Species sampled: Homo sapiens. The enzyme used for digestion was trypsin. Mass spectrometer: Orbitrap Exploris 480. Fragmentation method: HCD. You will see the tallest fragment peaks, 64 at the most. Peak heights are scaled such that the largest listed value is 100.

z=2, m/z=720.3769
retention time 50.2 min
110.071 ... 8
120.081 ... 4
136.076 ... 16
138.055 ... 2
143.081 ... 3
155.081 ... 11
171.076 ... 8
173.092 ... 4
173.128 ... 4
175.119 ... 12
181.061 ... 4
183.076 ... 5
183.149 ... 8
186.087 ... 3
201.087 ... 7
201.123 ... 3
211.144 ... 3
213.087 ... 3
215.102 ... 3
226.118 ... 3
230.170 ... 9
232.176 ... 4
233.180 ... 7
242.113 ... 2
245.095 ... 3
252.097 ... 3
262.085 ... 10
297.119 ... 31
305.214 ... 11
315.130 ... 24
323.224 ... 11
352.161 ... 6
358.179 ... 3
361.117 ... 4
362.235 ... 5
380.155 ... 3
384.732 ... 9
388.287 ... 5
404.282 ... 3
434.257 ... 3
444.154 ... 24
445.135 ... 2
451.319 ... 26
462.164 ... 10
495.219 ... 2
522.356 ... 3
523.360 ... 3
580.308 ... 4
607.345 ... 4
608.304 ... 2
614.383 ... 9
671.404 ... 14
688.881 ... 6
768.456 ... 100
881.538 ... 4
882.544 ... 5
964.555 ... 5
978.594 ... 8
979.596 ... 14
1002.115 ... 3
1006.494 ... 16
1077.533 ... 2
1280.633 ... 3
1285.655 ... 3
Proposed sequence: EANM(ox)PLPGYK(tmtpro) - 99%
Mass error: -4.1 ppm; Bond coverage: 8 of 9; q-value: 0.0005; Species: Homo sapiens
Identified fragments:
110.071 ... 8 none
120.081 ... 4 none
136.076 ... 16 immonium Y
138.055 ... 2 none
143.081 ... 3 none
155.081 ... 11 int PG
171.076 ... 8 none
173.092 ... 4 a2+
173.128 ... 4 none
175.119 ... 12 none
181.061 ... 4 none
183.076 ... 5 b2-H2O+
183.149 ... 8 int PL-CO
186.087 ... 3 int AN
201.087 ... 7 b2+
201.123 ... 3 none
211.144 ... 3 int PL
213.087 ... 3 none
215.102 ... 3 none
226.118 ... 3 none
230.170 ... 9 none
232.176 ... 4 none
233.180 ... 7 none
242.113 ... 2 none
245.095 ... 3 int M(ox)P
252.097 ... 3 none
262.085 ... 10 int NM(ox)
297.119 ... 31 b3-H2O+
305.214 ... 11 whole tag
315.130 ... 24 b3+
323.224 ... 11 none
352.161 ... 6 none
358.179 ... 3 int M(ox)PL
361.117 ... 4 none
362.235 ... 5 none
380.155 ... 3 none
384.732 ... 9 none
388.287 ... 5 none
404.282 ... 3 none
434.257 ... 3 none
444.154 ... 24 b4-H2O+
445.135 ... 2 b4-NH3+
451.319 ... 26 y1+
462.164 ... 10 b4+
495.219 ... 2 b5-CH4SO+
522.356 ... 3 none
523.360 ... 3 none
580.308 ... 4 none
607.345 ... 4 none
608.304 ... 2 b6-CH4SO+
614.383 ... 9 y2+
671.404 ... 14 y3+
688.881 ... 6 none
768.456 ... 100 y4+
881.538 ... 4 y5+
882.544 ... 5 none
964.555 ... 5 none
978.594 ... 8 y6+
979.596 ... 14 none
1002.115 ... 3 none
1006.494 ... 16 none
1077.533 ... 2 none
1280.633 ... 3 none
1285.655 ... 3 none